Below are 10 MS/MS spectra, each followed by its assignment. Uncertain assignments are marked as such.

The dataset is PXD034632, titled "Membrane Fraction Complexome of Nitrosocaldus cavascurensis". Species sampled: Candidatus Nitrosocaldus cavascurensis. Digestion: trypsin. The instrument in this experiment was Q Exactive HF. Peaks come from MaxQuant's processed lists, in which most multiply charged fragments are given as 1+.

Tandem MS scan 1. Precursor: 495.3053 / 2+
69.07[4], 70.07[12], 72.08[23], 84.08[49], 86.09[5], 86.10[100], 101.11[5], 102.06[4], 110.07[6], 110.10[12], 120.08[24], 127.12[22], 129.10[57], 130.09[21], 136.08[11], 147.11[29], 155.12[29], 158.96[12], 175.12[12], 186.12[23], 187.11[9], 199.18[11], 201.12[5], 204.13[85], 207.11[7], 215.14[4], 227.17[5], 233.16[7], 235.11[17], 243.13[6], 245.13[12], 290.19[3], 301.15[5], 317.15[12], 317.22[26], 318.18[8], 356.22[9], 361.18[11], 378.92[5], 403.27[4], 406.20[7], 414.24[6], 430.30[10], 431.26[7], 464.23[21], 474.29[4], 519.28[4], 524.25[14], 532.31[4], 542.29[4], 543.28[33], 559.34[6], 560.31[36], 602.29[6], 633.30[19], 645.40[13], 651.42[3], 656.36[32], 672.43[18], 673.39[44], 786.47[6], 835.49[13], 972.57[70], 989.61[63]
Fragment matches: [(84.08, "imm K-NH3"), (86.10, "imm L/I"), (101.11, "imm K"), (102.06, "imm E"), (127.12, "a_1"), (129.10, "y_1-H2O"), (130.09, "y_1-NH3"), (136.08, "imm Y"), (147.11, "y_1"), (155.12, "b_1"), (186.12, "y_2-H2O"), (187.11, "y_2-NH3"), (199.18, "internal II-CO"), (204.13, "y_2"), (215.14, "internal IE-CO"), (227.17, "internal II"), (243.13, "internal IE"), (290.19, "a_2"), (301.15, "b_2-NH3"), (317.22, "y_3"), (318.18, "b_2"), (356.22, "internal IEI"), (403.27, "a_3"), (406.20, "internal YIE"), (414.24, "b_3-NH3"), (430.30, "y_4"), (431.26, "b_3"), (519.28, "internal YIEI"), (532.31, "a_4"), (542.29, "b_4-H2O"), (543.28, "b_4-NH3"), (559.34, "y_5"), (560.31, "b_4"), (645.40, "a_5"), (656.36, "b_5-NH3"), (672.43, "y_6"), (673.39, "b_5"), (786.47, "b_6"), (835.49, "y_7"), (989.61, "prec")]
Assignment: (+26.02)-KYIEIIGK
Chance of being right: 90%

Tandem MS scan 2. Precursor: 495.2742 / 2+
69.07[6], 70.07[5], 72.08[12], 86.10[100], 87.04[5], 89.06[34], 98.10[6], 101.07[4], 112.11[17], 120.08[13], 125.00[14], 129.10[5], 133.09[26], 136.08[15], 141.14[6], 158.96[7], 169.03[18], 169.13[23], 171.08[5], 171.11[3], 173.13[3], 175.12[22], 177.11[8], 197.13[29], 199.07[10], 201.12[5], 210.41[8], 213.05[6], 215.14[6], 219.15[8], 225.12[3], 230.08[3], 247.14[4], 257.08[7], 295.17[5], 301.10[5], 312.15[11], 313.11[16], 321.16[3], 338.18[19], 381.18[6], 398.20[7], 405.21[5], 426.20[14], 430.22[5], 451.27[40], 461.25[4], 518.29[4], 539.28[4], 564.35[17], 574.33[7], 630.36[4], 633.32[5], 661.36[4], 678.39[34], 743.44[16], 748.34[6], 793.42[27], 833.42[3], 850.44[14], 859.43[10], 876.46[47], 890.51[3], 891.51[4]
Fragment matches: [(86.10, "imm L/I"), (112.11, "a_1"), (136.08, "imm Y"), (169.13, "a_2"), (175.12, "y_1"), (197.13, "b_2"), (230.08, "internal DN"), (312.15, "b_3"), (321.16, "y_2-NH3"), (338.18, "y_2"), (398.20, "a_4"), (426.20, "b_4"), (451.27, "y_3"), (539.28, "b_5"), (564.35, "y_4"), (661.36, "y_5-NH3"), (678.39, "y_5"), (793.42, "y_6"), (833.42, "y_7-NH3"), (850.44, "y_7")]
Assignment: (+26.02)-IGDNILYR
Chance of being right: 85%

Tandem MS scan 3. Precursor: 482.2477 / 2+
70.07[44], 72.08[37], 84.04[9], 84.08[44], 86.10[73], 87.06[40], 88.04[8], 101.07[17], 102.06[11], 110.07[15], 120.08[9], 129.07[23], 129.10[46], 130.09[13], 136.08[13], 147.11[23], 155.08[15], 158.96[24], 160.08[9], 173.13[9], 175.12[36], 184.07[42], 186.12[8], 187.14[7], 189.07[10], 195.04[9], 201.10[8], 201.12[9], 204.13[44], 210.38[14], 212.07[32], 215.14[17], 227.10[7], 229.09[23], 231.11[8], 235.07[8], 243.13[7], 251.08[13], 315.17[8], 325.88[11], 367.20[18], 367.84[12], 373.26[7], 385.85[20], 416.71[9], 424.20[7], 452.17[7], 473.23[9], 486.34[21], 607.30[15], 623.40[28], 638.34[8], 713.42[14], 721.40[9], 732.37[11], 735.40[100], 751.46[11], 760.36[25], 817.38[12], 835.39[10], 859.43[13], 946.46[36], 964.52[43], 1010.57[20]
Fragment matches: [(70.07, "imm P"), (84.08, "imm K-NH3"), (86.10, "imm L/I"), (87.06, "a_1"), (129.10, "y_1-H2O"), (130.09, "y_1-NH3"), (147.11, "y_1"), (186.12, "y_2-H2O"), (201.10, "a_2"), (204.13, "y_2"), (212.07, "b_2-NH3"), (229.09, "b_2"), (416.71, "y_8-NH3++"), (638.34, "y_6"), (732.37, "a_7"), (735.40, "y_7"), (760.36, "b_7"), (817.38, "b_8")]
Assignment: NNPGILEGK, carrying a sodium ion in place of a proton (+21.982 Da) at an undetermined site
Chance of being right: 90%

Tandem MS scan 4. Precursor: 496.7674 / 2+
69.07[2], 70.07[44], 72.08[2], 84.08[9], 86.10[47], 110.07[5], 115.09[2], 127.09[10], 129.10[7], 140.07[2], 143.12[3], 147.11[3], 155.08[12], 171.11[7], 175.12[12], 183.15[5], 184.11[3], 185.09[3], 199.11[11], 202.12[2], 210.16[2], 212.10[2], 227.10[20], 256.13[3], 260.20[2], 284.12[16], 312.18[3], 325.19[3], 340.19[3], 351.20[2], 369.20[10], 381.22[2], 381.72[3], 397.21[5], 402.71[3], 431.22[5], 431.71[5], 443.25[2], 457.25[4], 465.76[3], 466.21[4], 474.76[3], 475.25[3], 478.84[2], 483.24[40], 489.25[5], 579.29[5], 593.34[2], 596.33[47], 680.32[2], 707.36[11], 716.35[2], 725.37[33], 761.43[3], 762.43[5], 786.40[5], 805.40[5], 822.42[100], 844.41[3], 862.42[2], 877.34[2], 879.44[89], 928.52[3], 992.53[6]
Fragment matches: [(70.07, "imm P"), (86.10, "imm L/I"), (110.07, "imm H"), (127.09, "internal GP-CO"), (143.12, "a_2"), (155.08, "internal GP"), (171.11, "b_2"), (175.12, "y_1"), (199.11, "internal PE-CO"), (227.10, "internal PE"), (284.12, "internal GPE"), (312.18, "y_2"), (340.19, "internal PEI"), (369.20, "y_3"), (397.21, "b_4"), (402.71, "y_7-H2O++"), (431.22, "y_8-H2O++"), (431.71, "y_8-NH3++"), (466.21, "y_4-NH3"), (483.24, "y_4"), (596.33, "y_5"), (707.36, "y_6-H2O"), (725.37, "y_6"), (805.40, "y_7-NH3"), (822.42, "y_7"), (862.42, "y_8-NH3"), (879.44, "y_8")]
Assignment: IGPEINGHR
Chance of being right: 99%

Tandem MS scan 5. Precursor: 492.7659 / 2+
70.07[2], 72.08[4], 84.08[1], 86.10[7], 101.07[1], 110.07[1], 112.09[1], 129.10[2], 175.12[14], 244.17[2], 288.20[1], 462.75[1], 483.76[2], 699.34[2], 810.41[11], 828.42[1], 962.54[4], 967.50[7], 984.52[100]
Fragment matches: none
Assignment: no reliable match

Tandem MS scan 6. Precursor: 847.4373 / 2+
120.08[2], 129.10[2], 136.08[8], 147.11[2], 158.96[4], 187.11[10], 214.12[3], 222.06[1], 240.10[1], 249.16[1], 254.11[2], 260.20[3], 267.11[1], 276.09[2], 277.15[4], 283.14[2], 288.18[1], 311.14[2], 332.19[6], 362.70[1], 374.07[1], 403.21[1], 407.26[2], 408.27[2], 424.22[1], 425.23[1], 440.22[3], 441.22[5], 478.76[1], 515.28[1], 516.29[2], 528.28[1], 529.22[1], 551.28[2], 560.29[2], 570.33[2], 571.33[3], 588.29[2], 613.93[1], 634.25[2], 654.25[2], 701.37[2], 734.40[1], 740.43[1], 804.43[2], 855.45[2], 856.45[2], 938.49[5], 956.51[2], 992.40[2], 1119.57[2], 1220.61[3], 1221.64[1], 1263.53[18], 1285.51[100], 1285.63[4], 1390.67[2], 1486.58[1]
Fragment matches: [(136.08, "imm Y"), (187.11, "y_2"), (214.12, "b_2"), (528.28, "b_6"), (855.45, "b_9"), (856.45, "b_9 isotope"), (938.49, "b_10-H2O"), (956.51, "b_10"), (1119.57, "b_11"), (1220.61, "b_12"), (1390.67, "b_14-H2O")]
Assignment: VNLGSGN(+0.98)VLTYTTSVAP
Chance of being right: 85%

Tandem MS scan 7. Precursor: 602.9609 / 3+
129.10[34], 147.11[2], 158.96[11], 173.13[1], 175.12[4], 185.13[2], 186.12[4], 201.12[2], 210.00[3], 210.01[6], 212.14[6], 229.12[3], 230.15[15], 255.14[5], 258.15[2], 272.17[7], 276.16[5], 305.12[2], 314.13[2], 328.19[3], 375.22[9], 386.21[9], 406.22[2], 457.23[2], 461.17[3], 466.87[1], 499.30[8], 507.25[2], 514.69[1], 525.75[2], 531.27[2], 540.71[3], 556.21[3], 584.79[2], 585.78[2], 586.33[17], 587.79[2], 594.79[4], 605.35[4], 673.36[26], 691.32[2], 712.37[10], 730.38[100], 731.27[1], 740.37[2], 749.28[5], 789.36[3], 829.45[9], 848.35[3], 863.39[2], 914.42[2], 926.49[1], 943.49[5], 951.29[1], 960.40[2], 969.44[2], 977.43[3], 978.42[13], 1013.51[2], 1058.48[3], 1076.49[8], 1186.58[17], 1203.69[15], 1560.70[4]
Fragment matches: [(173.13, "internal SI-CO"), (175.12, "y_1"), (201.12, "internal SI"), (212.14, "b_2-H2O"), (230.15, "b_2"), (255.14, "y_2-NH3"), (272.17, "y_2"), (314.13, "internal PTN(+0.98)"), (386.21, "y_3"), (406.22, "y_8-H2O++"), (461.17, "internal PTN(+0.98)M(+15.99)"), (499.30, "y_4"), (586.33, "y_5"), (673.36, "y_6"), (712.37, "y_7-H2O"), (730.38, "y_7"), (789.36, "y_15++"), (829.45, "y_8"), (914.42, "b_9-CH4SO"), (943.49, "y_9"), (960.40, "b_9-H2O"), (978.42, "b_9"), (1013.51, "y_10-NH3"), (1560.70, "y_15-NH3")]
Assignment: TKPTN(+0.98)M(+15.99)SSNVGSSINPR
Chance of being right: 50%
Lower-ranked matches: TKPTNM(+15.99)SSN(+0.98)VGSSINPR (prob. 35%)

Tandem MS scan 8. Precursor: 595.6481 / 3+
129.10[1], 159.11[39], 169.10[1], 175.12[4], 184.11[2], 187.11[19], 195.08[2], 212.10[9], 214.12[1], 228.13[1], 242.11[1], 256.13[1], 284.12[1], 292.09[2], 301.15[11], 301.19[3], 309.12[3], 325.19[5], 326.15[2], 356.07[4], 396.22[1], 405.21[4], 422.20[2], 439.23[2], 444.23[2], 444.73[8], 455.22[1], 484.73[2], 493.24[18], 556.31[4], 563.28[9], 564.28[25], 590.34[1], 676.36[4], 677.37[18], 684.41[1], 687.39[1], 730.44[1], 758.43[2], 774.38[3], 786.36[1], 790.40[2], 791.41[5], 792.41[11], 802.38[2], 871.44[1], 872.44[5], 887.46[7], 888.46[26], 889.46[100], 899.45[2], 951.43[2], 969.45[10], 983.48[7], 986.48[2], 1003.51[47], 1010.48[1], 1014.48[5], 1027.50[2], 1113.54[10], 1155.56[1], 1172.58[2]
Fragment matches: [(129.10, "y_1-H2O"), (187.11, "y_2-NH3"), (301.19, "y_3"), (556.31, "y_6"), (590.34, "b_5"), (687.39, "b_6"), (730.44, "a_7"), (758.43, "b_7"), (786.36, "y_8"), (791.41, "b_15++"), (899.45, "y_9"), (1010.48, "y_10-NH3"), (1027.50, "y_10")]
Assignment: HKPINPAQLDDPASPGK
Chance of being right: 90%

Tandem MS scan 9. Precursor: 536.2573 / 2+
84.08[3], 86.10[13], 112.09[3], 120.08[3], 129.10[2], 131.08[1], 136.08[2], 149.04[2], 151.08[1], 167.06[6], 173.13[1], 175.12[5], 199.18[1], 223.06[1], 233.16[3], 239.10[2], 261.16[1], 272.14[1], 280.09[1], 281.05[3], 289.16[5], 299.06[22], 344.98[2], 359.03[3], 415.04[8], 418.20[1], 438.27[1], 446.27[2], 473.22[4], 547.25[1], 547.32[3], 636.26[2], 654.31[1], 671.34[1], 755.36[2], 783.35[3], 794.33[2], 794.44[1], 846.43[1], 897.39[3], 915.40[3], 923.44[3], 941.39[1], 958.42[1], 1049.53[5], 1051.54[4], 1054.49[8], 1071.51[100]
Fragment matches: [(86.10, "imm L/I"), (112.09, "imm R-NH3"), (120.08, "imm F"), (175.12, "y_1"), (233.16, "a_2"), (261.16, "b_2"), (272.14, "y_2-NH3"), (289.16, "y_2"), (418.20, "y_3"), (547.25, "y_4"), (654.31, "b_5"), (755.36, "a_6"), (783.35, "b_6"), (794.33, "y_6-NH3"), (897.39, "b_7"), (941.39, "y_7-NH3"), (958.42, "y_7"), (1071.51, "prec")]
Assignment: LFLEEENR with a sodium ion in place of a proton (+21.982 Da) (unlocalised)
Chance of being right: 75%

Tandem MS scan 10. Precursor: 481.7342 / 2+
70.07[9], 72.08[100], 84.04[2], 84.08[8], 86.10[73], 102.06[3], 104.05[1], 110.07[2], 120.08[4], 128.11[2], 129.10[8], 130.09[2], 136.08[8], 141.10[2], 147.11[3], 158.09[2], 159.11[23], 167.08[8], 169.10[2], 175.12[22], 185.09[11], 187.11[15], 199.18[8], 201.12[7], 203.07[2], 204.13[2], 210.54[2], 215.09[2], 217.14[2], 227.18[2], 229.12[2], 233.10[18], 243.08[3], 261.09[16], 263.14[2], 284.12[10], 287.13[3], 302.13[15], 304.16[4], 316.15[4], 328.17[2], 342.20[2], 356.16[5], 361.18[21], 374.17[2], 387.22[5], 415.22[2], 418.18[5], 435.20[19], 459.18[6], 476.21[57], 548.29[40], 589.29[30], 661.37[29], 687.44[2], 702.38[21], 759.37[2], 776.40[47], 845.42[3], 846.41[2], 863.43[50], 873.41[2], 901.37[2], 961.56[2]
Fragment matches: [(84.04, "imm E-H2O"), (86.10, "imm L/I"), (102.06, "a_1"), (104.05, "imm M"), (158.09, "y_1-NH3"), (175.12, "y_1"), (233.10, "a_2"), (243.08, "b_2-H2O"), (261.09, "b_2"), (287.13, "y_2-NH3"), (304.16, "y_2"), (342.20, "internal LIN(+0.98)"), (356.16, "b_3-H2O"), (361.18, "y_3"), (374.17, "b_3"), (459.18, "y_4-NH3"), (476.21, "y_4"), (589.29, "y_5"), (702.38, "y_6")]
Assignment: EMLIN(+0.98)GER
Chance of being right: 30%